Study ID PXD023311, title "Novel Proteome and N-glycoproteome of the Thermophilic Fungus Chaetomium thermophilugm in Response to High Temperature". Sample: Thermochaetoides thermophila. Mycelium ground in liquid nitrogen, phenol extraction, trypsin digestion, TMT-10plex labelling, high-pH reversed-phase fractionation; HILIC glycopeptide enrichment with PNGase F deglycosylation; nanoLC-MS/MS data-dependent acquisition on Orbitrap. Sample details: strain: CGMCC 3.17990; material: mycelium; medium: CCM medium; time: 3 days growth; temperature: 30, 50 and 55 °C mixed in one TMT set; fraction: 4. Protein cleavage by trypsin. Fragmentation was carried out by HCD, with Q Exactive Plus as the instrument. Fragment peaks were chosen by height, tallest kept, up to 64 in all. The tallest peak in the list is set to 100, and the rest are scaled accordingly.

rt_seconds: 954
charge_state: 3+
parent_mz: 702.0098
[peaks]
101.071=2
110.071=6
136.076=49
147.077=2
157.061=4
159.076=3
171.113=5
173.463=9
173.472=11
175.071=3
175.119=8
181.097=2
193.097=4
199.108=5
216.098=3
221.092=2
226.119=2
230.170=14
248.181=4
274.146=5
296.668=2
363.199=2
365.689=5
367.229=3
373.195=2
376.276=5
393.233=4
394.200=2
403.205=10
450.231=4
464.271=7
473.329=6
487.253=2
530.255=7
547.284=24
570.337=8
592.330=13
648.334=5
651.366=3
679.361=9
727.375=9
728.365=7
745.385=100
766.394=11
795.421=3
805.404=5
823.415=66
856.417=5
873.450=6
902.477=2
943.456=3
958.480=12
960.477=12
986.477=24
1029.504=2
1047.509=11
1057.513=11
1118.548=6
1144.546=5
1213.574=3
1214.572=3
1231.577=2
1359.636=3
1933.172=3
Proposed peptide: [TMT6plex]-YAQSSGYASSQPTPSSTR (0.99)
Modifications: a TMT 6/10/11-plex tag on the N-terminus
Mass error: +0.2 ppm
Backbone bonds with an ion: 16 of 17
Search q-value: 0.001
Protein match: mitogen-activated protein kinase (CTHT_0022860, G0S4H6)
Species: Chaetomium thermophilum
Order not shown by the fragments: S16-T17
Assignments:
m/z 175.119: y(1)
m/z 363.199: y(3)
m/z 450.231: y(4)
m/z 547.284: y(5)
m/z 274.146: y(5)++
m/z 648.334: y(6)
m/z 745.385: y(7)
m/z 373.195: y(7)++
m/z 873.450: y(8)
m/z 960.477: y(9)
m/z 1047.509: y(10)
m/z 1118.548: y(11)
m/z 393.233: b(1)
m/z 464.271: b(2)
m/z 592.330: b(3)
m/z 679.361: b(4)
m/z 766.394: b(5)
m/z 823.415: b(6)
m/z 986.477: b(7)
m/z 1057.513: b(8)
m/z 1144.546: b(9)
m/z 1231.577: b(10)
m/z 1359.636: b(11)
m/z 530.255: y(5)-NH3
m/z 727.375: y(7)-H2O
m/z 728.365: y(7)-NH3
m/z 856.417: y(8)-NH3
m/z 943.456: y(9)-NH3
m/z 1029.504: y(10)-H2O
m/z 805.404: b(6)-H2O
m/z 1213.574: b(10)-H2O
m/z 651.366: a(4)
m/z 795.421: a(6)
m/z 958.480: a(7)
m/z 147.077: internal SS-CO
m/z 157.061: internal SS-H2O
m/z 159.076: internal AS
m/z 171.113: internal PT-CO
m/z 175.071: internal SS
m/z 181.097: internal PT-H2O
m/z 193.097: internal GY-CO
m/z 199.108: internal PT
m/z 216.098: internal QS
m/z 221.092: internal GY
m/z 226.119: internal QP
m/z 101.071: imm(Q)
m/z 136.076: imm(Y)
m/z 230.170: intact tag
m/z 1214.572: b(10)-H2O M+1